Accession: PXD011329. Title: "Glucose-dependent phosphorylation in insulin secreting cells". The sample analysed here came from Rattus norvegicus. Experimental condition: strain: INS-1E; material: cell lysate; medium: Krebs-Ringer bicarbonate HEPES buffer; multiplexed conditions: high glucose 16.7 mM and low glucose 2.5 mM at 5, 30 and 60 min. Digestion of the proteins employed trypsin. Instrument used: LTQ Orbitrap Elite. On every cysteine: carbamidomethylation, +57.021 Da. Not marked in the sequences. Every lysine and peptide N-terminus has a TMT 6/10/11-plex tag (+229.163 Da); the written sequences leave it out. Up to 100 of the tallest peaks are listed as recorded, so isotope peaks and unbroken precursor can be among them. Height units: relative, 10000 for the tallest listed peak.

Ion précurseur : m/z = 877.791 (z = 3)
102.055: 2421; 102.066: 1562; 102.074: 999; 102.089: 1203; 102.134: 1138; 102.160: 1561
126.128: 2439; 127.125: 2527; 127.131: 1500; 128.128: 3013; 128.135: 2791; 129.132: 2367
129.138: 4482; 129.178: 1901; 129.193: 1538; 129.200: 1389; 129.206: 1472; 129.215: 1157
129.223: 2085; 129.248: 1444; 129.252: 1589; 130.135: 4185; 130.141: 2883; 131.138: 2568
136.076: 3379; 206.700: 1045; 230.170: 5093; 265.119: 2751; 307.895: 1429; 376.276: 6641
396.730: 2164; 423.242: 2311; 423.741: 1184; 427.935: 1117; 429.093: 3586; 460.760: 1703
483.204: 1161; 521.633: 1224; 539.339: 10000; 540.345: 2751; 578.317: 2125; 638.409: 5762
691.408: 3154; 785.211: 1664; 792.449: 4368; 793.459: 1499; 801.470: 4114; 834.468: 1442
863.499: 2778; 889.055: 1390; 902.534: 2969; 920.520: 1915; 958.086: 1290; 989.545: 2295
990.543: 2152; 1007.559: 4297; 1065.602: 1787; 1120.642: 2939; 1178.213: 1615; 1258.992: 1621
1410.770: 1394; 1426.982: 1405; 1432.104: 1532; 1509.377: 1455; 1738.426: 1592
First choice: SFNLTAGSLESTEYTYVYK (99%)
Modifications: only the fixed ones
Chemical formula: C115[13C]8H185N23[15N]2O38
Monoisotopic mass: 2630.3521 Da
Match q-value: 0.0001
Species: Rattus norvegicus
Stretches of unproven order: S1-N3, E10-E13
Assigned peaks:
y1	376.276
y2	539.339
y3	638.409
y4	801.470
y5	902.534
y6	1065.602
b3	578.317
b4	691.408
b5	792.449
b6	863.499
b7	920.520
b8	1007.559
b9	1120.642
b8-H2O	989.545
internal-YT	265.119
immonium E	102.055
immonium Y	136.076
reporter ion	126.128
reporter ion	127.125
reporter ion	127.131
reporter ion	128.128
reporter ion	128.135
reporter ion	129.132
reporter ion	129.138
reporter ion	130.135
reporter ion	130.141
reporter ion	131.138
y2 13C	540.345
b5 13C	793.459
b8-H2O 13C	990.543